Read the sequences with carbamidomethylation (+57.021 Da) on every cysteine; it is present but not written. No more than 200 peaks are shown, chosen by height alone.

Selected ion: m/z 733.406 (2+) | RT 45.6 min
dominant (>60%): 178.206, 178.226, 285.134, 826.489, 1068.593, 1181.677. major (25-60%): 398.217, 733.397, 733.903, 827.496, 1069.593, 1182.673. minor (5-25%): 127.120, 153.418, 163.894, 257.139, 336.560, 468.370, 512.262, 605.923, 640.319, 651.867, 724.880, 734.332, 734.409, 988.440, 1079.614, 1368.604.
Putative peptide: FHINQPALK[GG]QR
Confidence: fairly confident, 90%
Not ruled out: none close
Elemental formula: C65H104N22O17 | Backbone bonds with an ion: 4 of 10 | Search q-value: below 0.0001 | Organism: Homo sapiens | Precursor neutral mass: 1464.797 Da
Annotation: 285.134 (b(2)), 826.489 (y(6)), 1181.677 (y(9)), 1068.593 (y(8)), 1182.673 (y(9) isotope), 827.496 (y(6) isotope), 398.217 (b(3)), 1069.593 (y(8) isotope), 257.139 (a(2)), 512.262 (b(4)), 640.319 (b(5))

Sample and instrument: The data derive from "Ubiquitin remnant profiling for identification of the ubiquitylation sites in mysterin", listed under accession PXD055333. organism=Homo sapiens. Recorded for this sample: strain: HEK293T; material: cells; genotype: mysterin RING finger mutant (H4014N) overexpression; extract: K-ε-GG ubiquitin remnant peptide enrichment. Proteins were subjected to digestion with trypsin. How were the spectra acquired? On Orbitrap Fusion Lumos, using HCD.